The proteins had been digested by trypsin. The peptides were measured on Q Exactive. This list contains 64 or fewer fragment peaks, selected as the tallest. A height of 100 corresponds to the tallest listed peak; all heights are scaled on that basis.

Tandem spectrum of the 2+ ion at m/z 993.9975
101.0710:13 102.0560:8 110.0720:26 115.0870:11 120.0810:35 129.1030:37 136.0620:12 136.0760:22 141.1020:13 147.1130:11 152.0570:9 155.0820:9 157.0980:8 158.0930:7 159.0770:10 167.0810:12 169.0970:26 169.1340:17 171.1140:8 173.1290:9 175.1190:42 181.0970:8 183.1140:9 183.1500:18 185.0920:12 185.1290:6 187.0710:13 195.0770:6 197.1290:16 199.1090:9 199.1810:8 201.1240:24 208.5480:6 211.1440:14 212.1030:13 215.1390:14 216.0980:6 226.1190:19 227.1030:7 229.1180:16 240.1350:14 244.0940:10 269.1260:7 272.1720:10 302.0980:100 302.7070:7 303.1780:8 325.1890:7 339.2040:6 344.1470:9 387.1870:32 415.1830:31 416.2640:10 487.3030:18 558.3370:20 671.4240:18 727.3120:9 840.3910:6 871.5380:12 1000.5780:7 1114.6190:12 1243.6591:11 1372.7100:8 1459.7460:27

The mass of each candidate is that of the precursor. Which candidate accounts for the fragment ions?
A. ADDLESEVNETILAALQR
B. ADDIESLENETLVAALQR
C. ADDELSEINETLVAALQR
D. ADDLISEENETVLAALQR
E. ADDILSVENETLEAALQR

The answer is ADDLISEENETVLAALQR, option D. Matched b and y fragment ions: 9 for A, 12 for B, 10 for C, 15 for D and 10 for E.

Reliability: good
Ion assignments: 302.10 -> b3; 175.12 -> y1; 387.19 -> a4; 415.18 -> b4; 1459.75 -> y13; 558.34 -> y5; 487.30 -> y4; 671.42 -> y6; 187.07 -> b2; 101.07 -> imm. Q; 871.54 -> y8; 1114.62 -> y10; 1243.66 -> y11; 416.26 -> y3; 159.08 -> a2; 344.15 -> DDL internal; 102.06 -> imm. E; 1372.71 -> y12; 303.18 -> y2; 1000.58 -> y9; 158.09 -> y1-NH3